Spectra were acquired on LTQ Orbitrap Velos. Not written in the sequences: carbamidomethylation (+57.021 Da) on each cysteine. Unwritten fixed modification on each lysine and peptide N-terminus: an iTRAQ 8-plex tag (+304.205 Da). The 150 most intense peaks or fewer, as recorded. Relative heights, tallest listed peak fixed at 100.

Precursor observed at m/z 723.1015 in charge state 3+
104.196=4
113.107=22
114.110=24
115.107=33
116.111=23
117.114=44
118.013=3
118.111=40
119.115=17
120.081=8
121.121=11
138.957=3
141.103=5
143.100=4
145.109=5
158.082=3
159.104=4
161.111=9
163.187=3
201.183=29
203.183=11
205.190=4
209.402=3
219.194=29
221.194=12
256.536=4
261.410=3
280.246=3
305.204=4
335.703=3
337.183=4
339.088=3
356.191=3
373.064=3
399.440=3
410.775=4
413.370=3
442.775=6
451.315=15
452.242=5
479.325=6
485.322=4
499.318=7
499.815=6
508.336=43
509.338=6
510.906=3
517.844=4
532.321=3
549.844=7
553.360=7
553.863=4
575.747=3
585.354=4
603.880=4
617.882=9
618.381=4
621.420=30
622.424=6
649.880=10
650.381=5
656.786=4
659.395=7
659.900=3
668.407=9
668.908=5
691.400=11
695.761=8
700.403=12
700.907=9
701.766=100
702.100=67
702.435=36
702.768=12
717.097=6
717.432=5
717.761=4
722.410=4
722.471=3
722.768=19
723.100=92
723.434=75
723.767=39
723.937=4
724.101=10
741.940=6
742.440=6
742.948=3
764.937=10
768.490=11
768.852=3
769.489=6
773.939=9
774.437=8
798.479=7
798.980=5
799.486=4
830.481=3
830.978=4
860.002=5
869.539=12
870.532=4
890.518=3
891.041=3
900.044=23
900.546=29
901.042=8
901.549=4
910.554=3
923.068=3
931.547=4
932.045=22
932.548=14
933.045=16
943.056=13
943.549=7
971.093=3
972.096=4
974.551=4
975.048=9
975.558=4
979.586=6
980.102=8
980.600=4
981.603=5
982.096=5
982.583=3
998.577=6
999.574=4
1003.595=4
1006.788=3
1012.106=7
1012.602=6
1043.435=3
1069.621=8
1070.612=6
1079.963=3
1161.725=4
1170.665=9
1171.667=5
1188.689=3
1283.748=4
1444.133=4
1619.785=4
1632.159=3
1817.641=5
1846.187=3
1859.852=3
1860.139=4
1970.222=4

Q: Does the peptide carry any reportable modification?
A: Yes, specifically oxidation on M1.

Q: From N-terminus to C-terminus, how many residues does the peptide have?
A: 11 residues long.

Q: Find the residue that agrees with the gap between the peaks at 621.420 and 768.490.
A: The match is phenylalanine (F): gap 147.070, residue mass 147.068.

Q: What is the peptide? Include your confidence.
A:
- M(+15.99)KLTAETFLGK | secure

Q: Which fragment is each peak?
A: 451.315 y1; 508.336 y2; 621.420 y3; 768.490 y4; 869.539 y5; 998.577 y6; 1069.621 y7; 1170.665 y8; 1283.748 y9; 452.242 b1; 442.775 b2++; 499.318 b3++; 549.844 b4++; 585.354 b5++; 649.880 b6++; 700.403 b7++; 773.939 b8++; 830.481 b9++; 691.400 b7-H2O++; 764.937 b8-H2O++; 701.766 precursor-CH4SO+++; 717.097 precursor-H2O+++; 723.100 precursor+++; 113.107 tag reporter; 114.110 tag reporter; 115.107 tag reporter; 116.111 tag reporter; 117.114 tag reporter; 118.111 tag reporter; 119.115 tag reporter; 121.121 tag reporter; 499.815 b3++ 13C; 509.338 y2 13C; 622.424 y3 13C; 650.381 b6++ 13C; 700.907 b7++ 13C; 702.100 precursor-CH4SO+++ 13C; 702.435 precursor-CH4SO+++ 13C2; 702.768 precursor-CH4SO+++ 13C3; 717.432 precursor-H2O+++ 13C; 717.761 precursor-H2O+++ 13C2; 723.434 precursor+++ 13C; 723.767 precursor+++ 13C2; 724.101 precursor+++ 13C3; 769.489 y4 13C; 774.437 b8++ 13C; 830.978 b9++ 13C; 870.532 y5 13C; 999.574 y6 13C; 1070.612 y7 13C; 1171.667 y8 13C

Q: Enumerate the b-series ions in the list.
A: b1, b2, b3, b4, b5, b6, b7, b8 and b9.

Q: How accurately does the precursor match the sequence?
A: Computed m/z 723.1023, giving -1.1 ppm error.